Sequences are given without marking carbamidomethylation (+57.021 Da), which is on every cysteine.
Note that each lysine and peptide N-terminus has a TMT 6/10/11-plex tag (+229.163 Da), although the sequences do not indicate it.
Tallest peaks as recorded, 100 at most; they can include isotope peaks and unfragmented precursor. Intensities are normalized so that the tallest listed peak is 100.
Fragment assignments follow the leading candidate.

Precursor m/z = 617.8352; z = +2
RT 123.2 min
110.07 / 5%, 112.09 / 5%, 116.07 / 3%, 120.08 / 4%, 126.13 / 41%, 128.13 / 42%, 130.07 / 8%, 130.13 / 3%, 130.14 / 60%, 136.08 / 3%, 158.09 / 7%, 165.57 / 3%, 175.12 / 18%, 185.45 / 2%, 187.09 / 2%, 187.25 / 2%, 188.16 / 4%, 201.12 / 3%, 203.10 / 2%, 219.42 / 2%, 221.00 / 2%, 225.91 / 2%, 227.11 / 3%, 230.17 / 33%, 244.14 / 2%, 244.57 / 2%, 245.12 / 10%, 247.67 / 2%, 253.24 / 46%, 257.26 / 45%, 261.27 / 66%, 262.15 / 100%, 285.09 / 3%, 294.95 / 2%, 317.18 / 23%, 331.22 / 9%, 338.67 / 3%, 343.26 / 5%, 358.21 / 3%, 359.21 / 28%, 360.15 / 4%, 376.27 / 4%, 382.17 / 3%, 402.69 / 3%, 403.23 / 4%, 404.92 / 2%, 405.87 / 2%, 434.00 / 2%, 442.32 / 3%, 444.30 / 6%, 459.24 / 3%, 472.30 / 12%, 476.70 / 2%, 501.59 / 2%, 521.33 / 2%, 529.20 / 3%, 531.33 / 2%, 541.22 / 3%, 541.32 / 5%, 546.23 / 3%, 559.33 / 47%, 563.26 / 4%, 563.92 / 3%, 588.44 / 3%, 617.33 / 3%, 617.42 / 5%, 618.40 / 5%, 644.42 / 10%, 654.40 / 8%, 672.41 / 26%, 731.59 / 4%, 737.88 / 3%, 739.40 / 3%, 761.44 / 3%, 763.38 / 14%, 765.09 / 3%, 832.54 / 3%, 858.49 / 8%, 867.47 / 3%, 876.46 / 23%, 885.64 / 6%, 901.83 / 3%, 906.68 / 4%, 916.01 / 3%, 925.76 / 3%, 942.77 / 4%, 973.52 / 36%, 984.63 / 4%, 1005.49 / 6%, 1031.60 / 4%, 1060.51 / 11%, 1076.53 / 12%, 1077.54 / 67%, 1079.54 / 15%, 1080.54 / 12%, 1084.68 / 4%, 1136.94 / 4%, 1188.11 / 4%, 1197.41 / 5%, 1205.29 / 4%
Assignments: 175.12 y1 | 262.15 y2 | 563.26 y4 | 763.38 y6 | 876.46 y7 | 359.21 b1 | 472.30 b2 | 559.33 b3 | 672.41 b4 | 858.49 b5 | 973.52 b6 | 158.09 y1-NH3 | 244.14 y2-H2O | 245.12 y2-NH3 | 360.15 y3-NH3 | 546.23 y4-NH3 | 541.32 b3-H2O | 654.40 b4-H2O | 331.22 a1 | 444.30 a2 | 531.33 a3 | 644.42 a4 | 201.12 internal-IS | 112.09 imm. R-NH3 | 230.17 intact tag | 126.13 reporter ion | 128.13 reporter ion | 130.13 reporter ion | 130.14 reporter ion
Proposed peptide: EISIWDSR [99%]
PTMs: only the fixed ones
Calculated mass: 1233.6556 Da
Mass error: +0.2 ppm
Share of listed intensity explained: 53%
Backbone bonds with an ion: 7 of 7
From protein: Coronin (MGAL_10B069453, A0A8B6CM73)
Location: 247-254
Taxon: Mytilus galloprovincialis
Residues whose order the peaks leave open: none

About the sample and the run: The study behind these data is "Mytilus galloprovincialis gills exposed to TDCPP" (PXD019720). The analysed material came from Mytilus galloprovincialis. Experimental condition: run type: fraction series; material: gills; mixed conditions: control, solvent control (acetone) and TDCPP 10 µg/L at 7 and 28 days; extract: high pH reversed-phase peptide fraction; fraction: fraction 4. Enzyme used for proteolysis: trypsin. Measurements were performed with LTQ Orbitrap Elite as the instrument.